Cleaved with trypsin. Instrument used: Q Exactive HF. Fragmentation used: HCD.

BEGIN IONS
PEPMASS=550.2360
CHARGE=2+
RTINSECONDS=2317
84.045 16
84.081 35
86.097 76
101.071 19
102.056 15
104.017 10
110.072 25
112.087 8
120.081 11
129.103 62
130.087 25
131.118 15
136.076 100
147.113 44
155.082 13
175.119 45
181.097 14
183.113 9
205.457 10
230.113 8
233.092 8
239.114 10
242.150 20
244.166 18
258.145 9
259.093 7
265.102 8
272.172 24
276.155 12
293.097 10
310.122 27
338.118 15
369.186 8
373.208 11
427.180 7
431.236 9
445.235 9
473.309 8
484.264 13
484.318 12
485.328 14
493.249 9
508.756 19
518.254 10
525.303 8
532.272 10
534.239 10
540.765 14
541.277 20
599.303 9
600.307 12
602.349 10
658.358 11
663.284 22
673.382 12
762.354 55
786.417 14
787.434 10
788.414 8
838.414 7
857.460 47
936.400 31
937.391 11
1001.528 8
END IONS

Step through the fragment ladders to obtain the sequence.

The precursor's neutral mass is 1098.457 Da, given m/z 550.2360 and charge 2+.

y ions, from the C-terminus, starting at water plus a proton (19.018):
y1 147.113: +128.095 = K
y2 276.155: +129.042 = E
y4 534.239: +258.084 = a mass that would fit E + E
y5 663.284: +129.045 = E
y6 762.354: +99.070 = V
y ion 936.400: +174.046 = a mass that would fit S + S
Difference between MH+ and the last y ion: 163.06 = Y

That gives Y<174.046>VE<258.084>EK; these steps do not settle the rest.

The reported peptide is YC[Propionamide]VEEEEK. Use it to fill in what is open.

C[Propionamide] weighs 174.046, for the gap of 174.046.
EE weighs 258.085, for the gap of 258.084.
Peptide mass: 1098.454 Da (calculated).

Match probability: 90%
Marked peaks: {"147.113": "y1", "276.155": "y2", "534.239": "y4", "663.284": "y5", "762.354": "y6", "936.400": "y7", "338.118": "b2", "129.103": "y1-H2O", "130.087": "y1-NH3", "258.145": "y2-H2O", "310.122": "a2", "84.045": "immonium E-H2O", "84.081": "immonium K-NH3", "102.056": "immonium E", "136.076": "immonium Y"}